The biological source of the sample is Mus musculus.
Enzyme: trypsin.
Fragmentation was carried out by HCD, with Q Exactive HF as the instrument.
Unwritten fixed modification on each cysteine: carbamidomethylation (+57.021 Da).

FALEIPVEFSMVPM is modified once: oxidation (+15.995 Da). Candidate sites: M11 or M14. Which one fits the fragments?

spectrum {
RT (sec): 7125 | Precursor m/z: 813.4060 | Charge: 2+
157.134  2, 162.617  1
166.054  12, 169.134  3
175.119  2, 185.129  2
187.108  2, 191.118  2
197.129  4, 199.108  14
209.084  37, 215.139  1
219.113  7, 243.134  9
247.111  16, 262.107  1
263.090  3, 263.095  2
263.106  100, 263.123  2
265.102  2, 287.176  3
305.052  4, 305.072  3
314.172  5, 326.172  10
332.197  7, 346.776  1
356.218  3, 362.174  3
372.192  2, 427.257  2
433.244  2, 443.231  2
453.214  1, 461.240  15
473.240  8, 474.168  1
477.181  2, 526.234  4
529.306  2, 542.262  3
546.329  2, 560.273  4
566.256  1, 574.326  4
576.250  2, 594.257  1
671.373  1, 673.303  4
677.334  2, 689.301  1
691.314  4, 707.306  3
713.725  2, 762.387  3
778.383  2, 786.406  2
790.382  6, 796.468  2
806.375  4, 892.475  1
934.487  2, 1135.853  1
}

Site = M14; peptide = FALEIPVEFSMVPM[Oxidation]. y1 at 166.054, y2 at 263.106 and y3 at 362.174 can be matched with the modification on M14, but not with it on M11.

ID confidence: strong
Peak assignments: {"int AL-CO": 157.134, "y1": 166.054, "int PV-CO": 169.134, "int AL": 185.129, "a2": 191.118, "int PV": 197.129, "y2-CH4SO": 199.108, "int LE-CO": 215.139, "b2": 219.113, "int LE": 243.134, "y2": 263.106, "int ALE": 314.172, "int PVE": 326.172, "b3": 332.197, "int LEI": 356.218, "y3": 362.174, "int ALEI": 427.257, "a4": 433.244, "b4-H2O": 443.231, "b4": 461.240, "int PVEF": 473.240, "a5": 546.329, "int PVEFS": 560.273, "b5": 574.326, "b6": 671.373, "int PVEFSM": 691.314}